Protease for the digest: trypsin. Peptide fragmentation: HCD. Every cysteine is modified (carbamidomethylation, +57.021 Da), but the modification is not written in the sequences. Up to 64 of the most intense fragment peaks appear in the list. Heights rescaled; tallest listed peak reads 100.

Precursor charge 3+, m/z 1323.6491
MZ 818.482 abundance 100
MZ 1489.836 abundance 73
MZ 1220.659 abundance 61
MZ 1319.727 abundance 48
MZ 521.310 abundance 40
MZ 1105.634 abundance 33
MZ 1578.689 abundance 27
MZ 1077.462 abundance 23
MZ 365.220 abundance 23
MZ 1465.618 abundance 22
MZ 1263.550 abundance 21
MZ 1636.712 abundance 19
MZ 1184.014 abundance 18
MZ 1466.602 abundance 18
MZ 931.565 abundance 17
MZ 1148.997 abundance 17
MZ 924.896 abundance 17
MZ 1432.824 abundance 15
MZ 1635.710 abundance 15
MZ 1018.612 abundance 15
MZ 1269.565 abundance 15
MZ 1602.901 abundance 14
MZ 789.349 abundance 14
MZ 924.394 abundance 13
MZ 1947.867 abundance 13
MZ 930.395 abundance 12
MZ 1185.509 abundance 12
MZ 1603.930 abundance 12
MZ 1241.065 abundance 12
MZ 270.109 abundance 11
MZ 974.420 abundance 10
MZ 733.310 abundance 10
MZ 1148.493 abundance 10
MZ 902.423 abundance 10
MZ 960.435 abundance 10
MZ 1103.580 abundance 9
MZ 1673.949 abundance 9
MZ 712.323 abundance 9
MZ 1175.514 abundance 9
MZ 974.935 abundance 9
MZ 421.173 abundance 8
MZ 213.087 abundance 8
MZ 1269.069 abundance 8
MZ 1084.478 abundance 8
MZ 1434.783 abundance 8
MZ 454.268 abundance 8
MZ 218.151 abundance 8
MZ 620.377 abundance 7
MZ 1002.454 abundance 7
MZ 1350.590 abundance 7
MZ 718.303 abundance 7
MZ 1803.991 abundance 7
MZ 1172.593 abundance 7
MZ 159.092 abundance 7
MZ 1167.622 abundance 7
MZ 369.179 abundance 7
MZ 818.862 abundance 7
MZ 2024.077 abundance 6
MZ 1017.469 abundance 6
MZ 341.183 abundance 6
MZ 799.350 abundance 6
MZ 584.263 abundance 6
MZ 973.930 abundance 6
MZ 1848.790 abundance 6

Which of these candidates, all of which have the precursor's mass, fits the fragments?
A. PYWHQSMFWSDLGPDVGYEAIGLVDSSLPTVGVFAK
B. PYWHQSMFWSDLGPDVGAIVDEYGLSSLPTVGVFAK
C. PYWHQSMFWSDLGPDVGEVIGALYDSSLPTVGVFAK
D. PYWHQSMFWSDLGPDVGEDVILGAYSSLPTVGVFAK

Option A.

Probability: 99%
Ions assigned:
- 818.482: y8
- 1489.836: y15
- 1220.659: y12
- 1319.727: y13
- 521.310: y5
- 1105.634: y11
- 1578.689: b12
- 1077.462: b8
- 365.220: y3
- 1465.618: b11
- 1263.550: b9
- 1636.712: b13 iso1
- 1184.014: b20++
- 931.565: y9
- 1148.997: b19++ iso1
- 924.896: b15++ iso1
- 1432.824: y14
- 1635.710: b13
- 1018.612: y10
- 1269.565: b22++ iso1
- 1602.901: y16
- 924.394: b15++
- 930.395: b7
- 270.109: GPD internal
- 733.310: b11++
- 1148.493: b19++
- 1673.949: y17
- 712.323: b5
- 1175.514: b20-NH3++
- 421.173: GYEA internal
- 213.087: PD internal
- 1269.069: b22++
- 454.268: PTVGV internal
- 218.151: y2
- 620.377: y6
- 1002.454: b17++
- 1350.590: b10
- 159.092: imm W
- 1167.622: y23++
- 369.179: GPDV internal
- 799.350: b6
- 584.263: b4
- 973.930: b16++